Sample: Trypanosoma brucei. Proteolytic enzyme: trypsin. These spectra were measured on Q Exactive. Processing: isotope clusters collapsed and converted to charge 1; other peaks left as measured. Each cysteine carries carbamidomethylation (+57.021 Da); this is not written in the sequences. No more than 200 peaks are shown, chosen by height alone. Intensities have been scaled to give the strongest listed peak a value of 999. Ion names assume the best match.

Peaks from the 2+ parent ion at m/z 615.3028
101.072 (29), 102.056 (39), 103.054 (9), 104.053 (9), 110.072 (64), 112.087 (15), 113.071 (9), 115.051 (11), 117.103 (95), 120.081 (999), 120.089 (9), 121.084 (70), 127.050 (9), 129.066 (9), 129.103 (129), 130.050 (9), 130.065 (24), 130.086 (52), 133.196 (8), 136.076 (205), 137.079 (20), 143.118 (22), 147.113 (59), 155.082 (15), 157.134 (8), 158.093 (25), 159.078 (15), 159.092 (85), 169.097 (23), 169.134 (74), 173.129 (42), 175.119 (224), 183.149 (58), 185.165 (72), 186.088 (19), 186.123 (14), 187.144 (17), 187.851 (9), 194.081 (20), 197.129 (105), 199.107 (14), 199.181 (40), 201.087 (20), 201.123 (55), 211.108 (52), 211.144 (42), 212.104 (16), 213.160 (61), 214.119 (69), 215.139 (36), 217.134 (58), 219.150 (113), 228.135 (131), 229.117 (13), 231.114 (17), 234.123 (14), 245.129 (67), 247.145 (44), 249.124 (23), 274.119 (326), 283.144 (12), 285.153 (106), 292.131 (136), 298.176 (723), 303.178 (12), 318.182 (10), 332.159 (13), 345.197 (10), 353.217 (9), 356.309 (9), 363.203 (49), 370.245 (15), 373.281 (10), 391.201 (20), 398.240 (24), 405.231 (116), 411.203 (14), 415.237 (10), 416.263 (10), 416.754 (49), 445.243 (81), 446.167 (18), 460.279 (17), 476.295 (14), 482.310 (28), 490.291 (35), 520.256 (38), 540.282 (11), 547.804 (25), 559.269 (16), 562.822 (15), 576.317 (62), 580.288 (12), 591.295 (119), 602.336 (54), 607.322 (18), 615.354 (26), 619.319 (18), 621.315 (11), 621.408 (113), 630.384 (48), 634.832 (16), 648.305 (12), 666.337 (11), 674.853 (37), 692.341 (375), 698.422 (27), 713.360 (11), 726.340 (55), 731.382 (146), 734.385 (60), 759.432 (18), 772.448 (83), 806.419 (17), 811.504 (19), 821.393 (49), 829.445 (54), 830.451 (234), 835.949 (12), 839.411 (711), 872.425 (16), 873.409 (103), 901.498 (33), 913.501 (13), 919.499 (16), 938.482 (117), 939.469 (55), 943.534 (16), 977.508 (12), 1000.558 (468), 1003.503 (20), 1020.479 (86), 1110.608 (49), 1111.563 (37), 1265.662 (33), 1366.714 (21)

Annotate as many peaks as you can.
y1 +R 175.119 | y3 +MV 405.231 | y4 +D 520.256 | y5 +A 591.295 | y6 +T 692.341 | y7 +F 839.411 | y8 +V 938.482 | b3 +GSF 292.131 | b4 +V 391.201 | y1-17 158.093 | y7-18 821.393 | y7-18^2+ 411.203 | b2-18 127.050 | b3-18 274.119 | b6-18 621.315 | a4 363.203 | immonium M 104.053 | immonium R-17 112.087 | immonium F 120.081 | immonium F isotope 121.084

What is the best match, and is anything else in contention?
GSFVFTADMVR - 0.99

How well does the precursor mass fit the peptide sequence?
We calculate m/z 615.3028, so the error is 0.0 ppm.